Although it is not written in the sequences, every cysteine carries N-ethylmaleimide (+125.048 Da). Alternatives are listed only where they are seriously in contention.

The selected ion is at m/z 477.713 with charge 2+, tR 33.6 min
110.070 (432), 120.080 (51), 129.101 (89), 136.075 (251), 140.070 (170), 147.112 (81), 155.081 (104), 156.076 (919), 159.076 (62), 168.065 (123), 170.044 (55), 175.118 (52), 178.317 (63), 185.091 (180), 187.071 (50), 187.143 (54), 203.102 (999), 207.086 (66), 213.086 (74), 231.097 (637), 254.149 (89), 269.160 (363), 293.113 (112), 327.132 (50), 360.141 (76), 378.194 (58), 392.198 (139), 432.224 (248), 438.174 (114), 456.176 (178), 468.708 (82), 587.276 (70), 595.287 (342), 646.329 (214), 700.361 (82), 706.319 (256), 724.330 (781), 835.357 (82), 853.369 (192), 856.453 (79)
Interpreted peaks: 156.076 y1, 269.160 y2, 432.224 y3, 595.287 y4, 724.330 y5, 853.369 y6, 231.097 b2, 360.141 b3, 706.319 y5-H2O, 835.357 y6-H2O, 213.086 b2-H2O, 203.102 a2, 468.708 p-H2O^2+, 293.113 internal EY, 327.132 internal YY, 456.176 internal EYY, 110.070 immonium H, 136.075 immonium Y
Sequence: TEEYYLH, 0.99
Modified residues: none
Elemental formula: C44H59N9O15
Theoretical neutral mass: 953.4131 Da
Matched intensity: 75%
Bond coverage: 6 of 6

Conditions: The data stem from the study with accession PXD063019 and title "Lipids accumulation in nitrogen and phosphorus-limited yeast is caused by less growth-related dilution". Organisms in this study: Yarrowia lipolytica and Rhodotorula toruloides. Cleavage enzyme: trypsin. Precursor fragmentation: HCD.